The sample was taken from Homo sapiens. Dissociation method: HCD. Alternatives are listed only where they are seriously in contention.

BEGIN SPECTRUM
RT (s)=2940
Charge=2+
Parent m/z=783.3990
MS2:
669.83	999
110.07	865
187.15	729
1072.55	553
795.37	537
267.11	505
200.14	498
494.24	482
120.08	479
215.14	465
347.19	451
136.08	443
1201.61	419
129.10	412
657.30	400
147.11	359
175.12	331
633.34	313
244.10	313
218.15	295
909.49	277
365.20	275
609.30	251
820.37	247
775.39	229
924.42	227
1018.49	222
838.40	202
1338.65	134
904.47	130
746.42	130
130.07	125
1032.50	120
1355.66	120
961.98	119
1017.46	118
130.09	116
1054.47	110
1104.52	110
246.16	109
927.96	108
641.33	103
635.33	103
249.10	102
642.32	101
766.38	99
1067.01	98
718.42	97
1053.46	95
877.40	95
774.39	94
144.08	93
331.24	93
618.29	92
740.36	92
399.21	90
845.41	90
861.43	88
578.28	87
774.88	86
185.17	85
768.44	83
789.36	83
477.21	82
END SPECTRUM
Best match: NIHEYYLGNMLAK
Assignment confidence: near certain
Other candidates: none
PTMs: none
Molecular formula: C71H108N18O20S
Error: +8.1 ppm
Share of listed intensity explained: 57%
Cleavages seen: 10 of 12
Protein: Endoplasmic reticulum lectin 1 (ERLEC1, Q96DZ1)
Protein positions: 145-157
Protein's organism: Homo sapiens
Peak identities: 147.11 (y1+) | 218.15 (y2+) | 331.24 (y3+) | 633.34 (y6+) | 746.42 (y7+) | 909.49 (y8+) | 1072.55 (y9+) | 1201.61 (y10+) | 1338.65 (y11+) | 669.83 (y11++) | 365.20 (b3+) | 494.24 (b4+) | 657.30 (b5+) | 820.37 (b6+) | 1104.52 (b9+) | 618.29 (b10++) | 129.10 (y1-H2O+) | 130.09 (y1-NH3+) | 347.19 (b3-H2O+) | 477.21 (b4-NH3+) | 200.14 (a2+) | 774.39 (parent-H2O++) | 774.88 (parent-NH3++) | 249.10 (int HE-H2O) | 267.11 (int HE) | 110.07 (imm. H) | 136.08 (imm. Y)